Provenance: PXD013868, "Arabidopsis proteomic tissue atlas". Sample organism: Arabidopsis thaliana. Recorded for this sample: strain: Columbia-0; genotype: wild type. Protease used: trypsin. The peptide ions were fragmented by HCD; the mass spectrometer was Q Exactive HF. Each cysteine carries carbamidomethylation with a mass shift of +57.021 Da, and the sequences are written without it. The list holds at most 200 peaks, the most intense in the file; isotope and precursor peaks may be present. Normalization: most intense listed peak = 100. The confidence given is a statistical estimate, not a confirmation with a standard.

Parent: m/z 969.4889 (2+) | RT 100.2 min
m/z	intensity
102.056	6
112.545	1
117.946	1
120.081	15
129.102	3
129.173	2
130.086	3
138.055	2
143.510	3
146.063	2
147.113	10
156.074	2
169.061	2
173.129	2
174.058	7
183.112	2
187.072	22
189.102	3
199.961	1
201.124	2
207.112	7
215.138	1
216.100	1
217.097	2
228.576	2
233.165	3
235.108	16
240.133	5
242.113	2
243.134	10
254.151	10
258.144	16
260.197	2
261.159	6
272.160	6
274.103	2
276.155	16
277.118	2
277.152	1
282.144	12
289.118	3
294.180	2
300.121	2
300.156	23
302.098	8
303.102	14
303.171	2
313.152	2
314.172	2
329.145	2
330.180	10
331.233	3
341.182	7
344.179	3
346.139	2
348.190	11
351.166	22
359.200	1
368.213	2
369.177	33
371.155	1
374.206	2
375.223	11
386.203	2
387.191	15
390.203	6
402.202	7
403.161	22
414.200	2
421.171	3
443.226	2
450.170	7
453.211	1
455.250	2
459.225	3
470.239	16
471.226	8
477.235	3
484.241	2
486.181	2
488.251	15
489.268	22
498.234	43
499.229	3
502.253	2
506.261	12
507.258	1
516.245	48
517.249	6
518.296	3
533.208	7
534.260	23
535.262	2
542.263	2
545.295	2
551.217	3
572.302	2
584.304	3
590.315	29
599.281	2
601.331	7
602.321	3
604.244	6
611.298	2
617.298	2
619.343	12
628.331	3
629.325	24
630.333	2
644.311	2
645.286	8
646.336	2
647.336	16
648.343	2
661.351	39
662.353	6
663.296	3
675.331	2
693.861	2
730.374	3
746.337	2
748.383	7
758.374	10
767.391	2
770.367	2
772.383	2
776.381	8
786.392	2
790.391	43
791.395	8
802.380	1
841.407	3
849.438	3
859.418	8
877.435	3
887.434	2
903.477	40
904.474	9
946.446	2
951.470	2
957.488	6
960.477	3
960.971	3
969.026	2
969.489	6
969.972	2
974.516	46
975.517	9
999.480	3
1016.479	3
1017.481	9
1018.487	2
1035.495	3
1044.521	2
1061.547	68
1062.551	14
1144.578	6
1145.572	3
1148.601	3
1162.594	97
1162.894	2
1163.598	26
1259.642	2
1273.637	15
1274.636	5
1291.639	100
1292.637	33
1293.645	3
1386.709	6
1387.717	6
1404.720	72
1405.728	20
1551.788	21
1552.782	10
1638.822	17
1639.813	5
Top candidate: EGLSFLETSALEATNVEK
Reliability: 0.99
PTMs: none
Molecular formula: C84H136N20O32
Theoretical neutral mass: 1936.9630 Da
Precursor error: +0.2 ppm
Share of listed intensity explained: 78%
Precursor neutral mass: 1936.963 Da
Peak annotations: a1 (102.056); F immonium (120.081); y1-H2O (129.102); y1-NH3 (130.086); y1 (147.113); b2-H2O (169.061); int LS-CO (173.129); int LS-H2O (183.112); b2 (187.072); int LS (201.124); int SF-CO (207.112); int LE-CO (215.138); int TN (216.100); int SF-H2O (217.097); int FL-CO (233.165); int SF (235.108); int LE (243.134); y2-H2O (258.144); int FL (261.159); a3 (272.160); y2 (276.155); b3-H2O (282.144); b3 (300.156); int ALE (314.172); int LSF-H2O (330.180); int LET (344.179); int LSF (348.190); b4-H2O (369.177); y3 (375.223); int ATNV (386.203); b4 (387.191); int FLE (390.203); int SFLE (477.235); y4 (489.268); a5 (506.261); b5-H2O (516.245); b5-H2O isotope (517.249); b5 (534.260); b5 isotope (535.262); y5-H2O (572.302); y5 (590.315); a6 (619.343); b6-H2O (629.325); b6-H2O isotope (630.333); b6 (647.336); b6 isotope (648.343); y6 (661.351); y6 isotope (662.353); y13-H2O^2+ (693.861); a7 (748.383); b7-H2O (758.374); y14-H2O^2+ (767.391); y7-H2O (772.383); b7 (776.381); y7 (790.391); y7 isotope (791.395); a8 (849.438); b8-H2O (859.418); b8 (877.435); y8 (903.477); y8 isotope (904.474); b9-H2O (946.446); y9-NH3 (957.488); prec-H2O^2+ (960.477); prec-H2O^2+ isotope (960.971); prec^2+ (969.489); y9 (974.516); y9 isotope (975.517); b10-H2O (1017.481); b10-H2O isotope (1018.487); b10 (1035.495); y10-NH3 (1044.521); y10 (1061.547); y10 isotope (1062.551); y11-H2O (1144.578); y11-H2O isotope (1145.572); y11 (1162.594); y11 isotope (1163.598); y12-H2O (1273.637); y12-H2O isotope (1274.636); y12 (1291.639); y12 isotope (1292.637); y12 2nd isotope (1293.645); y13-H2O (1386.709); y13-H2O isotope (1387.717); y13 (1404.720); y13 isotope (1405.728); y14 (1551.788); y14 isotope (1552.782); y15 (1638.822); y15 isotope (1639.813)